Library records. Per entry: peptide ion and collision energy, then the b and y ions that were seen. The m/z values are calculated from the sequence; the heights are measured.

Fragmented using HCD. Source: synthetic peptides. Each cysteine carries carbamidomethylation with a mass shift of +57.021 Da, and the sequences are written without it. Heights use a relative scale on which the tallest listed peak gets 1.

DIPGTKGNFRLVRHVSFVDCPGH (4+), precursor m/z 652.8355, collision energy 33
Masse 156.077, Int. 1.000 y1
Masse 213.098, Int. 0.090 y2
Masse 229.118, Int. 0.100 b2
Masse 310.151, Int. 0.270 y3
Masse 470.182, Int. 0.110 y4
Masse 585.209, Int. 0.020 y5
Masse 666.336, Int. 0.050 y17 3+
Masse 709.034, Int. 0.040 y18 3+
Masse 742.716, Int. 0.140 y19 3+
Masse 761.724, Int. 0.230 y20 3+
Masse 794.075, Int. 0.420 y21 3+
Masse 918.377, Int. 0.010 y8
Masse 1113.571, Int. 0.130 y19 2+

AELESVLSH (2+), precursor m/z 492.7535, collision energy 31
Masse 156.077, Int. 0.570 y1
Masse 201.087, Int. 1.000 b2
Masse 243.109, Int. 0.770 y2
Masse 314.171, Int. 0.090 b3
Masse 356.193, Int. 0.410 y3
Masse 455.261, Int. 0.120 y4
Masse 542.293, Int. 0.570 y5
Masse 671.336, Int. 0.480 y6
Masse 784.420, Int. 0.570 y7

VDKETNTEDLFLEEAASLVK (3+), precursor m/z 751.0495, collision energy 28
Masse 147.113, Int. 0.240 y1
Masse 215.103, Int. 0.020 b2
Masse 246.181, Int. 0.190 y2
Masse 343.198, Int. 0.040 b3
Masse 359.265, Int. 0.110 y3
Masse 446.297, Int. 0.240 y4
Masse 472.240, Int. 0.070 b4
Masse 480.274, Int. 0.070 y9 2+
Masse 516.728, Int. 0.180 b9 2+
Masse 517.334, Int. 0.300 y5
Masse 553.808, Int. 0.020 y10 2+
Masse 573.270, Int. 0.190 b10 2+
Masse 588.372, Int. 0.370 y6
Masse 646.804, Int. 0.070 b11 2+
Masse 687.331, Int. 0.090 b6
Masse 703.346, Int. 0.030 b12 2+
Masse 717.414, Int. 0.530 y7
Masse 732.385, Int. 0.030 y13 2+
Masse 767.867, Int. 0.040 b13 2+
Masse 788.378, Int. 0.030 b7
Masse 832.388, Int. 0.030 b14 2+
Masse 846.457, Int. 1.000 y8
Masse 917.421, Int. 0.080 b8
Masse 959.541, Int. 0.610 y9
Masse 1019.023, Int. 0.030 y18 2+
Masse 1032.448, Int. 0.280 b9
Masse 1106.609, Int. 0.220 y10
Masse 1145.532, Int. 0.340 b10
Masse 1292.600, Int. 0.260 b11
Masse 1405.685, Int. 0.020 b12

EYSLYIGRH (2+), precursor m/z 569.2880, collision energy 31
Masse 156.077, Int. 1.000 y1
Masse 293.113, Int. 0.080 b2
Masse 312.178, Int. 0.010 y2
Masse 323.177, Int. 0.060 y5 2+
Masse 369.199, Int. 0.230 y3
Masse 379.719, Int. 0.020 y6 2+
Masse 380.145, Int. 0.060 b3
Masse 423.235, Int. 0.050 y7 2+
Masse 482.283, Int. 0.270 y4
Masse 493.229, Int. 0.010 b4
Masse 504.767, Int. 0.020 y8 2+
Masse 645.347, Int. 0.390 y5
Masse 758.431, Int. 0.100 y6
Masse 845.463, Int. 0.240 y7
Masse 982.499, Int. 0.020 b8

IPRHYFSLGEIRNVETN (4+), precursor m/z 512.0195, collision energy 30
Masse 133.061, Int. 1.000 y1
Masse 211.144, Int. 0.010 b2
Masse 234.108, Int. 0.370 y2
Masse 252.656, Int. 0.020 b4 2+
Masse 334.187, Int. 0.190 b5 2+
Masse 367.245, Int. 0.030 b3
Masse 407.722, Int. 0.320 b6 2+
Masse 451.238, Int. 0.570 b7 2+
Masse 487.749, Int. 0.020 y8 2+
Masse 490.605, Int. 0.060 b12 3+
Masse 504.304, Int. 0.240 b4
Masse 507.780, Int. 0.380 b8 2+
Masse 528.620, Int. 0.400 b13 3+
Masse 536.290, Int. 0.160 b9 2+
Masse 561.642, Int. 0.290 b14 3+
Masse 600.812, Int. 0.210 b10 2+
Masse 604.657, Int. 0.290 b15 3+
Masse 638.339, Int. 0.030 b16 3+
Masse 657.354, Int. 0.020 b11 2+
Masse 667.367, Int. 0.170 b5
Masse 735.404, Int. 0.040 b12 2+
Masse 792.426, Int. 0.360 b13 2+
Masse 814.436, Int. 0.060 b6
Masse 841.960, Int. 0.220 b14 2+
Masse 901.468, Int. 0.100 b7
Masse 906.481, Int. 0.400 b15 2+
Masse 1014.552, Int. 0.020 b8
Masse 1071.573, Int. 0.020 b9
Masse 1200.616, Int. 0.010 b10

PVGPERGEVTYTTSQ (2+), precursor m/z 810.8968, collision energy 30
Masse 147.076, Int. 0.750 y1
Masse 197.128, Int. 0.190 b2
Masse 234.108, Int. 1.000 y2
Masse 254.150, Int. 0.070 b3
Masse 335.156, Int. 0.270 y3
Masse 411.709, Int. 0.020 b8 2+
Masse 436.204, Int. 0.170 y4
Masse 461.243, Int. 0.080 b9 2+
Masse 480.245, Int. 0.020 b5
Masse 511.767, Int. 0.240 b10 2+
Masse 571.278, Int. 0.010 y10 2+
Masse 593.299, Int. 0.160 b11 2+
Masse 599.267, Int. 0.070 y5
Masse 636.346, Int. 0.040 b6
Masse 643.822, Int. 0.160 b12 2+
Masse 693.368, Int. 0.020 b7
Masse 694.346, Int. 0.040 b13 2+
Masse 700.315, Int. 0.030 y6
Masse 737.862, Int. 0.020 b14 2+
Masse 822.410, Int. 0.160 b8
Masse 921.479, Int. 0.280 b9
Masse 1022.527, Int. 0.300 b10
Masse 1141.548, Int. 0.040 y10
Masse 1185.590, Int. 0.360 b11
Masse 1286.638, Int. 0.280 b12
Masse 1367.644, Int. 0.030 y12
Masse 1387.685, Int. 0.210 b13
Masse 1424.665, Int. 0.180 y13
Masse 1474.717, Int. 0.100 b14
Masse 1523.734, Int. 0.020 y14

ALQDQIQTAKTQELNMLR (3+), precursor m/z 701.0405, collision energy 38
Masse 175.119, Int. 0.570 y1
Masse 185.128, Int. 0.320 b2
Masse 288.203, Int. 0.070 y2
Masse 313.187, Int. 0.070 b3
Masse 419.243, Int. 0.080 y3
Masse 533.286, Int. 0.220 y4
Masse 566.811, Int. 0.060 y9 2+
Masse 602.329, Int. 0.050 y10 2+
Masse 646.370, Int. 0.410 y5
Masse 652.853, Int. 0.050 y11 2+
Masse 775.413, Int. 0.400 y6
Masse 903.472, Int. 0.550 y7
Masse 1004.519, Int. 1.000 y8
Masse 1132.614, Int. 0.360 y9
Masse 1203.651, Int. 0.310 y10
Masse 1304.699, Int. 0.380 y11
Masse 1432.758, Int. 0.140 y12

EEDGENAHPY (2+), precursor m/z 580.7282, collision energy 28
Masse 182.081, Int. 0.021 y1
Masse 259.092, Int. 0.355 b2
Masse 279.134, Int. 0.850 y2
Masse 365.661, Int. 0.021 y6 2+
Masse 374.119, Int. 0.032 b3
Masse 394.172, Int. 0.043 y7 2+
Masse 416.193, Int. 0.495 y3
Masse 431.141, Int. 0.021 b4
Masse 451.686, Int. 0.237 y8 2+
Masse 487.230, Int. 0.419 y4
Masse 516.207, Int. 0.021 y9 2+
Masse 560.183, Int. 0.021 b5
Masse 601.273, Int. 1.000 y5
Masse 730.315, Int. 0.215 y6
Masse 745.263, Int. 0.011 b7
Masse 787.337, Int. 0.409 y7
Masse 882.322, Int. 0.043 b8
Masse 902.364, Int. 0.688 y8
Masse 1031.406, Int. 0.032 y9